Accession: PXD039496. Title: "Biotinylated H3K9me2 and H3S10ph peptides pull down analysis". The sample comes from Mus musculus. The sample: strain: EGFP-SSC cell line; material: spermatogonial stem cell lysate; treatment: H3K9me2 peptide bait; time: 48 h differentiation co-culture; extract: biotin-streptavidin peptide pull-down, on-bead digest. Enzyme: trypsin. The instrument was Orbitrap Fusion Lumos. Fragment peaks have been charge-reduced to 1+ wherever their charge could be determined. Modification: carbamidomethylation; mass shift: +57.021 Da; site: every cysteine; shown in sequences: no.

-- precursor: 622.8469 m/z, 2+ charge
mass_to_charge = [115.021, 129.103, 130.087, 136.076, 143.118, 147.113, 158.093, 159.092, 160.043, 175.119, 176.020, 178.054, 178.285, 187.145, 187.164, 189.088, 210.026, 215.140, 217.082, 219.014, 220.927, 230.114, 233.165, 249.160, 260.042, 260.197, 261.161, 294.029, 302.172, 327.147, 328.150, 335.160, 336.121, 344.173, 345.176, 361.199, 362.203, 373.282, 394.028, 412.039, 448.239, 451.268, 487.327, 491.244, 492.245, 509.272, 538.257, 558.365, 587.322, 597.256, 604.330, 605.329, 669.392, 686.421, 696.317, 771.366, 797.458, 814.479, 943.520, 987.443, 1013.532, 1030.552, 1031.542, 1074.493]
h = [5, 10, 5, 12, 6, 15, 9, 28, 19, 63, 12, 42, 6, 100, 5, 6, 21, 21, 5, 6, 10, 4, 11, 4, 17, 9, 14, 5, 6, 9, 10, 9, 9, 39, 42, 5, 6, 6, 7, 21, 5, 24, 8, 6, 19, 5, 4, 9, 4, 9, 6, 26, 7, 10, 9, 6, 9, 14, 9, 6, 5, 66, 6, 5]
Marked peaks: y_1 at 147.113, y_2 at 260.197, y_3 at 373.282, y_4 at 487.327, y_5 at 558.365, y_6 at 686.421, y_7 at 814.479, y_8 at 943.520, y_9 at 1030.552, b_2 at 215.140, b_3 at 302.172, y_1-H2O at 129.103, y_1-NH3 at 130.087, y_6-NH3 at 669.392, y_7-NH3 at 797.458, y_9-NH3 at 1013.532, a_2 at 187.145
Rank 1: TLSEQQANLIK (0.99)
Modifications: none; Chemical formula: C53H93N15O19; Theoretical neutral mass: 1243.6772 Da; Intensity explained: 34%; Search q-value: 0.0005; Taxon: Mus musculus; Termini: one end was not made by the enzyme; Order not fixed by the main ion series: T1-L2